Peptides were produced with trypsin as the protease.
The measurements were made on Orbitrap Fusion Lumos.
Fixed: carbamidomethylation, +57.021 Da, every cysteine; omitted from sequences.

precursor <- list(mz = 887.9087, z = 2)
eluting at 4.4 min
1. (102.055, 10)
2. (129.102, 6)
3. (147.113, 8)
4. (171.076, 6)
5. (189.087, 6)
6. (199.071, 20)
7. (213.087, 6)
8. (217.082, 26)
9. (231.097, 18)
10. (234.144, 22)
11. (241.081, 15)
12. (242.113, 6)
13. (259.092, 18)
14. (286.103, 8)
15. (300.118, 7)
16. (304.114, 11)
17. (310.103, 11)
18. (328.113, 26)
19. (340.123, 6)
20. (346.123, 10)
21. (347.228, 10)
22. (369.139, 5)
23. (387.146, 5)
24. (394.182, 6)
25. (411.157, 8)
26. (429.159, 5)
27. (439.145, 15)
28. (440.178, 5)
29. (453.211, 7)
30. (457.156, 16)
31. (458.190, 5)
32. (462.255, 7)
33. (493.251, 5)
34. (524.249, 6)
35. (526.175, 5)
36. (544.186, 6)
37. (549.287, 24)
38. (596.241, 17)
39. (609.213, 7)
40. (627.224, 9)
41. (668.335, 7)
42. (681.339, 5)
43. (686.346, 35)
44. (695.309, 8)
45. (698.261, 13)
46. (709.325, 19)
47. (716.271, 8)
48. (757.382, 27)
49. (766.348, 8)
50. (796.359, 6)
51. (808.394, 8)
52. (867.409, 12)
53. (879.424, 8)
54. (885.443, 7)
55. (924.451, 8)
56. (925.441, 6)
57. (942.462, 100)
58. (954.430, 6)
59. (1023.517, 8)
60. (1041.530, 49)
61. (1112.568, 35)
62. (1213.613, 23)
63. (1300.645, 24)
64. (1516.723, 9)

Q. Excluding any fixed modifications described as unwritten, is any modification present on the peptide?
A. No, none.

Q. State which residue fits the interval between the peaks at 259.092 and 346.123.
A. Here the gap is 87.031, a match for serine (S) with its residue mass of 87.032.

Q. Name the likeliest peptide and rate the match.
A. {"EESESTAVGQAHSDISK": 0.99}

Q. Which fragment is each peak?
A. 102.055 = a1; 129.102 = y1-H2O; 147.113 = y1; 171.076 = int ST-H2O; 189.087 = int ST; 199.071 = int ES-H2O; 217.082 = int ES; 231.097 = a2; 234.144 = y2; 241.081 = b2-H2O; 259.092 = b2; 286.103 = int SES-H2O; 304.114 = int SES; 328.113 = b3-H2O; 340.123 = int HSD; 346.123 = b3; 347.228 = y3; 394.182 = int GQAH; 453.211 = int HSDI; 457.156 = b4-H2O; 462.255 = y4; 544.186 = b5-H2O; 549.287 = y5; 668.335 = y6-H2O; 686.346 = y6; 716.271 = b7-H2O; 757.382 = y7; 885.443 = y8; 924.451 = y9-H2O; 925.441 = y9-NH3; 942.462 = y9; 1023.517 = y10-H2O; 1041.530 = y10; 1112.568 = y11; 1213.613 = y12; 1300.645 = y13; 1516.723 = y15

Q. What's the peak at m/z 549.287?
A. Ion y5 is the peak at m/z 549.287: the last 5 residues (SDISK), charge 1+.